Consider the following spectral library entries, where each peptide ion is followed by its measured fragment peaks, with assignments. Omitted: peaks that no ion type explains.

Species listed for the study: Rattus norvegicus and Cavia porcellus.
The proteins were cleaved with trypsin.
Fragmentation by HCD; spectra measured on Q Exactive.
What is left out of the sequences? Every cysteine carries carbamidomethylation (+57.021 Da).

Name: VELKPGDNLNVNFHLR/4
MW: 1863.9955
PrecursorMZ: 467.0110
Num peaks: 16
175.120 374 y1
201.125 999 a2
229.120 195 b2
270.110 185 int PGD
288.205 238 y2
384.154 226 int PGDN
399.179 89 int NFH
408.236 92 y3-NH3
425.266 261 y3
497.239 139 int PGDNL
572.335 333 y4
669.350 134 y5-NH3
686.378 639 y5
785.447 329 y6
882.468 116 y7-NH3
899.490 408 y7
Estimated confidence: 99%

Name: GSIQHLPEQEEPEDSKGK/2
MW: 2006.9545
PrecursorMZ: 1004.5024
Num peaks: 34
147.114 189 y1
204.136 213 y2
216.136 140 int SK
223.157 248 int HL-CO
227.104 219 int PE
240.136 275 b3-H2O
242.152 283 int IQ
251.152 276 int HL
258.146 169 b3
332.232 136 y3
342.132 253 int PED
355.165 203 int PEQ
379.212 165 int IQH
419.265 399 y4
429.165 194 int PEDS
484.209 161 int PEQE
495.272 609 a5
505.254 226 b5-H2O
523.267 895 b5
534.294 160 y5
557.262 424 int PEDSK
608.358 535 a6
613.249 331 int PEQEE
618.342 226 b6-H2O
636.352 992 b6
742.382 155 y7-H2O
760.390 989 y7
871.424 207 y8-H2O
889.430 178 y8
1129.512 144 y10-NH3
1248.594 192 b11
1354.632 176 y12-H2O
1372.636 999 y12
1485.726 149 y13
Estimated confidence: 99%

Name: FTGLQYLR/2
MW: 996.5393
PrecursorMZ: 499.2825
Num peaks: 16
74.061 69 imm. T
84.045 111 imm. Q-NH3
86.097 999 imm. L/I
101.072 90 imm. Q
120.082 766 imm. F
136.077 171 imm. Y
158.094 54 y1-NH3
175.120 219 y1
221.130 121 a2
231.115 43 b2-H2O
249.125 36 b2
288.136 51 b3-H2O
288.205 34 y2
299.176 35 int GLQ
451.269 37 y3
749.436 61 y6
Estimated confidence: 95%

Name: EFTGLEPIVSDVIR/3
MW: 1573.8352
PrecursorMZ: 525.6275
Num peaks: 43
120.082 217 imm. F
143.119 95 int GL-CO
158.094 60 y1-NH3
159.077 58 int TG
171.114 77 int GL
175.120 364 y1
183.151 394 int PI-CO
185.167 61 int IV-CO
187.109 60 int VS
203.068 36 int SD
211.146 186 int PI
213.162 43 int IV
227.104 67 int EP
243.136 70 int LE
249.125 179 a2
259.112 75 b2-H2O
271.178 150 y2-NH3
272.160 79 int TGL
277.120 39 b2
284.126 52 int VSD-H2O
288.205 105 y2
300.158 42 int GLE
302.137 211 int VSD
340.190 59 int LEP
360.158 107 b3-H2O
370.248 41 y3-NH3
387.274 571 y3
401.207 135 int TGLE
415.222 42 int IVSD
417.180 253 b4-H2O
435.190 39 b4
485.276 42 y4-NH3
520.281 53 a5
530.263 103 b5-H2O
548.274 62 b5
572.314 35 y5-NH3
589.335 899 y5
659.307 70 b6-H2O
670.392 59 y6-H2O
677.320 67 b6
688.404 999 y6
801.489 169 y7
898.543 218 y8
Estimated confidence: 99%